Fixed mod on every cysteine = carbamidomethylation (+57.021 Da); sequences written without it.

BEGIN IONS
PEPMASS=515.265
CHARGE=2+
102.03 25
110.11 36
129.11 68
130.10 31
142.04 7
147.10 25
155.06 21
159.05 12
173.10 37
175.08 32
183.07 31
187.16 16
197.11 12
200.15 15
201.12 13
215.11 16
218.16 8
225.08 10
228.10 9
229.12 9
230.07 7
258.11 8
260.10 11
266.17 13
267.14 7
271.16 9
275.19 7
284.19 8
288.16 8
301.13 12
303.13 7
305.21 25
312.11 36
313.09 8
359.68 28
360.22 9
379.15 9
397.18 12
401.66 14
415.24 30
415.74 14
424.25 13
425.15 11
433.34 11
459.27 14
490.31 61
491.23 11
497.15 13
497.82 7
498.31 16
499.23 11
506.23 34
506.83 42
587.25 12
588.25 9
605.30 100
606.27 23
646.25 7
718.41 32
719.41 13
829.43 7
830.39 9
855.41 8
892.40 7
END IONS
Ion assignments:
147.10  y1
218.16  y2
305.21  y3
433.34  y4
490.31  y5
605.30  y6
303.13  y6++
718.41  y7
359.68  y7++
424.25  y8++
183.07  b2
312.11  b3
425.15  b4
129.11  y1-H2O
200.15  y2-H2O
288.16  y3-NH3
829.43  y8-H2O
830.39  y8-NH3
155.06  a2
284.19  a3
397.18  a4
855.41  a9
415.24  y4-H2O or y8-H2O++
506.23  precursor-H2O++
491.23  y5 isotope
606.27  y6 isotope
719.41  y7 isotope
Candidates:
- [-17.0265]-QAELDGKSAK | high
Modified residues: cyclisation to pyroglutamate on the N-terminus | Share of listed intensity explained: 55% | Cleavages seen: 8 of 9 | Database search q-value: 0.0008 | Organism: Homo sapiens | Measured neutral mass: 1028.515 Da | Order taken from the database: Q1-A2

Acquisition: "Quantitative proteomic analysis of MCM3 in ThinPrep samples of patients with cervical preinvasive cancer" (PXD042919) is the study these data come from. Organism: Homo sapiens. Sample details: material: cervical cytology cells (ThinPrep liquid-based sample); method: Orbitrap Fusion Lumos, DDA. Enzymatic digestion was performed using trypsin. Low-resolution MS/MS; allow 0.5 m/z on fragment masses.